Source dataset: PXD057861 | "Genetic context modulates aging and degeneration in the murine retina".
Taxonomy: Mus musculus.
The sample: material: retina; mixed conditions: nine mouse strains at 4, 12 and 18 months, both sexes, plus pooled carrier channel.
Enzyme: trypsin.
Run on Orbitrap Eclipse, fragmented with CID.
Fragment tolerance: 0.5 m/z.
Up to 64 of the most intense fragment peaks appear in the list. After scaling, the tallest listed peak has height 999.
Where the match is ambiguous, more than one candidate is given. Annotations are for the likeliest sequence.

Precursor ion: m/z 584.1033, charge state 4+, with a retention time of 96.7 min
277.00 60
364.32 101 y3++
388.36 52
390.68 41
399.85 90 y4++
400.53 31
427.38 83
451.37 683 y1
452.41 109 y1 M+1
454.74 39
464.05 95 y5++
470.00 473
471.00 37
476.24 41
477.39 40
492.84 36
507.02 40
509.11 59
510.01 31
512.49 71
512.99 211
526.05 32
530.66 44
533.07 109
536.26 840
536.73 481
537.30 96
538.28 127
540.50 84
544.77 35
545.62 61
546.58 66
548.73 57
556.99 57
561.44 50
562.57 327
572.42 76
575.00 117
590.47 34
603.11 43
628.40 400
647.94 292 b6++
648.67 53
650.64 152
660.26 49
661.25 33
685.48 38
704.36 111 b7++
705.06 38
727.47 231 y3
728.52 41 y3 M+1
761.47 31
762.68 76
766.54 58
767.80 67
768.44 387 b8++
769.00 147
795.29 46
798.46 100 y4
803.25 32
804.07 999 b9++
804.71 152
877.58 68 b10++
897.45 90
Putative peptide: (+304.21)-K(+304.21)ISLEDIQAFEK(+304.21) (0.99)
Mods: a TMTpro tag on the N-terminus, a TMTpro tag on K1 and a TMTpro tag on K12
Error: +0.7 ppm
Matched intensity: 37%
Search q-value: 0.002
Protein: DnaJ homolog subfamily C member 9 (Dnajc9, Q91WN1)
Protein positions: 107-118
Observed mass: 2332.384 Da
Stretches of unproven order: K1-D6